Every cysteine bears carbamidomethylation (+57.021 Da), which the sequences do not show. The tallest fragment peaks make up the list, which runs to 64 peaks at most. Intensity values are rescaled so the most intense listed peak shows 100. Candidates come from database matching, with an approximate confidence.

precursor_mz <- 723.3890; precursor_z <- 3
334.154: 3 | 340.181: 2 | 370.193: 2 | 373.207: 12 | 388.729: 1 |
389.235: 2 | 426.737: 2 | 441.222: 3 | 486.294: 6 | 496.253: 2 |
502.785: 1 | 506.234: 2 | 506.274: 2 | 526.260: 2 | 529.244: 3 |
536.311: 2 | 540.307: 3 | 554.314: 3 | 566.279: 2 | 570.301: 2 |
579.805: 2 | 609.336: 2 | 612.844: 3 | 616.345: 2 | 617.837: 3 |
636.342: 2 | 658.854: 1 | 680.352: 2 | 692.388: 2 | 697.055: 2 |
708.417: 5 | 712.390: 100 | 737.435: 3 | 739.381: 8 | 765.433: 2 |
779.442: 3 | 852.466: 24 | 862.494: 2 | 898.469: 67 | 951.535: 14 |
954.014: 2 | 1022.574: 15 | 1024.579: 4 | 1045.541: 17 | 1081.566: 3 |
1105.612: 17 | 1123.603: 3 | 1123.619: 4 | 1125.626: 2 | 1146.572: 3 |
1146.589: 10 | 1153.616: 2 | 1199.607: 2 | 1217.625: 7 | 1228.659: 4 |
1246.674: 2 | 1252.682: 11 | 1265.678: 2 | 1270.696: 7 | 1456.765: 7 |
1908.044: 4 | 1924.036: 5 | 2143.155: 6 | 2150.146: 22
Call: DKPMGPLLVATFWPELPEK
Chance of being right: 0.99
Modifications: none | Monoisotopic mass: 2167.1387 Da | Explained intensity: 75% | Backbone bonds with an ion: 10 of 18 | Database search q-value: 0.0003 | Source protein: 72 kDa type IV collagenase (MMP2, P08253) | Residues the ladder does not order: D1-G5, P6-L7, P14-E15, P17-K19
Fragment assignments:
373.207 y3+
486.294 y4+
712.390 y6+
898.469 y7+
1045.541 y8+
1146.589 y9+
1217.625 y10+
658.854 y11++
529.244 b5+
739.381 b7+
370.193 b7++
852.466 b8+
426.737 b8++
951.535 b9+
1022.574 b10+
1123.619 b11+
1270.696 b12+
1456.765 b13+
441.222 y7-NH3++
1199.607 y10-H2O+
954.014 y17-H2O++
502.785 b10-H2O++
1105.612 b11-H2O+
1252.682 b12-H2O+
334.154 internal FW
566.279 internal PELPE

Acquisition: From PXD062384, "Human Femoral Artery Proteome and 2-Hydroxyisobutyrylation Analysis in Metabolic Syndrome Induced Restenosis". The sample comes from Homo sapiens. Protein digestion was performed with trypsin. The mass spectrometer used for acquisition was timsTOF Pro. Multiply charged fragments may be listed at their singly charged m/z, since the data were charge-deconvoluted.